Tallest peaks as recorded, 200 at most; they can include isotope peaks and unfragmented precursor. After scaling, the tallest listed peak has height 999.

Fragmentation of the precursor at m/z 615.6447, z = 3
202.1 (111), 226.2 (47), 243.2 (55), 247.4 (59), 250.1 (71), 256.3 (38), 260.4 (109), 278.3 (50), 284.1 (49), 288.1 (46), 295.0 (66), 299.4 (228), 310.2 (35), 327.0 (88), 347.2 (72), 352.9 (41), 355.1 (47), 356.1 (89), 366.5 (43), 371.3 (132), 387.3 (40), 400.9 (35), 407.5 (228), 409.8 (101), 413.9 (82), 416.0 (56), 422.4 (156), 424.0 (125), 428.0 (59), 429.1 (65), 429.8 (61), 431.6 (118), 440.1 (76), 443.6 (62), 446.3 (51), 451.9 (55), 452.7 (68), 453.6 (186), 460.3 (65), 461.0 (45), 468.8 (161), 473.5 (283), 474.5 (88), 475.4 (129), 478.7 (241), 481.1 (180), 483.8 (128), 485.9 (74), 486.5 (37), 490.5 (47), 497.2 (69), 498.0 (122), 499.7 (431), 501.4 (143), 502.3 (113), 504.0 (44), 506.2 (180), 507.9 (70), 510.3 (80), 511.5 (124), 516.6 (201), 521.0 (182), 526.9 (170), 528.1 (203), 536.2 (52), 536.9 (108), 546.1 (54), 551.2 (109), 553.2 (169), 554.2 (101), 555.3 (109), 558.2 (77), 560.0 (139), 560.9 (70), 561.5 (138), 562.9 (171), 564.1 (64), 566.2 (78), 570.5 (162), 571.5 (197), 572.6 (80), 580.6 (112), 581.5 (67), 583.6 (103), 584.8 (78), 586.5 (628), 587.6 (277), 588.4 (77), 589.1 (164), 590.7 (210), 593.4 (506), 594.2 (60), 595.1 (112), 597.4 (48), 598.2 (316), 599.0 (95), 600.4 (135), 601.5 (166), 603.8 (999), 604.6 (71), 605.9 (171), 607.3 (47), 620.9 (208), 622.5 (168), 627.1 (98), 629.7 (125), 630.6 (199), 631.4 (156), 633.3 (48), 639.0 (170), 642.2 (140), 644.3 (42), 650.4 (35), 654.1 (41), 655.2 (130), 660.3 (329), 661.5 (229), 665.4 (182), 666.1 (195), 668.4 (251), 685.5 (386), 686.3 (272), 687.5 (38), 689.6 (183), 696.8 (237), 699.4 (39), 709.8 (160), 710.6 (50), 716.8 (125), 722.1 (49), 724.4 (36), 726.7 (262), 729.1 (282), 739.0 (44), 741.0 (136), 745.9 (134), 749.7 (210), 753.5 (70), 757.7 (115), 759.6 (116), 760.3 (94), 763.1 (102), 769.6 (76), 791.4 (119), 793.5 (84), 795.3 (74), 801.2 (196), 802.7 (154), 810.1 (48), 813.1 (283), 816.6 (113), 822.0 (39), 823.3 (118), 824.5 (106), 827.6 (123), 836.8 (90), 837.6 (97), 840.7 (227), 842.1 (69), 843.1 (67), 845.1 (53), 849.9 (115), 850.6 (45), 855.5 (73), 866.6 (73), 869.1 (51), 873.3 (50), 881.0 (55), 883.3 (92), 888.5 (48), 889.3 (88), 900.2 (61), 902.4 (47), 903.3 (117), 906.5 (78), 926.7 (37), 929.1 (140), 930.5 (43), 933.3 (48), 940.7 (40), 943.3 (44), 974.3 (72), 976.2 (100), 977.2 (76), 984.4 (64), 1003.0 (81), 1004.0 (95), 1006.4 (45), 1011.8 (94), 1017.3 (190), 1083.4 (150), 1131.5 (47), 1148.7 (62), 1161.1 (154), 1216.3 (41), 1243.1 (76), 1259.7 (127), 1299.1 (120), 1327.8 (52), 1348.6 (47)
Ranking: {"ELQSMADQEQVSPAAIK": "99%"}
Modifications: none | Chemical formula: C77H129N21O29S | Monoisotopic mass: 1843.8986 Da | Matched intensity: 14% | Bond coverage: 7 of 16 | Neutral mass: 1843.912 Da
Peak labels: 260.4 y2; 371.3 b3; 407.5 y8²⁺; 499.7 y5; 586.5 y6; 587.6 y6 M+1; 593.4 y11²⁺; 630.6 b11²⁺; 660.3 b6; 685.5 y7; 1259.7 b11

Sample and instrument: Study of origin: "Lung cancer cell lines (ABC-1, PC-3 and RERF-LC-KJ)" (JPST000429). Sample origin: Homo sapiens. Experimental condition: strain: RERF-LC-KJ; material: cells; health: lung adenocarcinoma. The digestion used trypsin. Recorded with CID fragmentation (instrument: LTQ Orbitrap). Fragments were measured at unit resolution, so match them within 0.5 m/z.